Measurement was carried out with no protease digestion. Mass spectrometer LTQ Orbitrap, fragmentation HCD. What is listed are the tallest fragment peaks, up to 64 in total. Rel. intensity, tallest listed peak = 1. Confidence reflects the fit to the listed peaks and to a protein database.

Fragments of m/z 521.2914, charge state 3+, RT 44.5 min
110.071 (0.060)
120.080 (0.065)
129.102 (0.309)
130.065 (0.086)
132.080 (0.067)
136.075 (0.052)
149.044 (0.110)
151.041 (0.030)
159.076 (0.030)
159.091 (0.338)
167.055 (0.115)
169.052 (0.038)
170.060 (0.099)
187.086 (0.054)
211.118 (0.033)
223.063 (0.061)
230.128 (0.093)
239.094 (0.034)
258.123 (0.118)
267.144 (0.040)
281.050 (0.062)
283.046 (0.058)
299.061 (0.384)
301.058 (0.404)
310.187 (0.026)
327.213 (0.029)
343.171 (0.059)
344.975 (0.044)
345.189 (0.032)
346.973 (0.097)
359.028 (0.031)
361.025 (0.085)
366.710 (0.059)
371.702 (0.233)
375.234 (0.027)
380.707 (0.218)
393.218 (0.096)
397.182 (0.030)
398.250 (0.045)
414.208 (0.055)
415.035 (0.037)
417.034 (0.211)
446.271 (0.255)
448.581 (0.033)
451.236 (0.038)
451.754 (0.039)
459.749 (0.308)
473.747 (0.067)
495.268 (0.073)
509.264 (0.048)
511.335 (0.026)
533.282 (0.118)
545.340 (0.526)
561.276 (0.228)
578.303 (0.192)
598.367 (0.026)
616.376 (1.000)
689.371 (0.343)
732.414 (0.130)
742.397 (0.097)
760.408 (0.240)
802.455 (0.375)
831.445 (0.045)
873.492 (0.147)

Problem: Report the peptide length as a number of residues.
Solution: 14 residues long.

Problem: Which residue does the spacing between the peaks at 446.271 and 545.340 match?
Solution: gap=99.069; residue=valine (V); residue mass=99.068

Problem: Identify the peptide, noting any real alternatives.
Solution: {"GERAFKAWAVARLS": "99%"}

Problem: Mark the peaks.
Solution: Imm-F (120.080); a2 (159.076); Imm-W (159.091); int. AW-CO (230.128); int. AW (258.123); int. VAR (327.213); b3 (343.171); b6++ (345.189); b7-H2O++ (371.702); y3 (375.234); b7++ (380.707); y7-NH3++ (393.218); b4-NH3 (397.182); int. AVAR (398.250); b4 (414.208); y4 (446.271); b8++ (473.747); b9++ (509.264); a5 (533.282); y5 (545.340); b5 (561.276); y6-H2O (598.367); y6 (616.376); b6 (689.371); a7 (732.414); b7-H2O (742.397); b7 (760.408); y7 (802.455); y8 (873.492)

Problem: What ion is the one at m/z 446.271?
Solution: Peak at m/z 446.271, assigned y4: the last 4 residues (ARLS), charge 1+.

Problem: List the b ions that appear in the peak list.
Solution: b3, b4, b5, b6, b7, b8 and b9.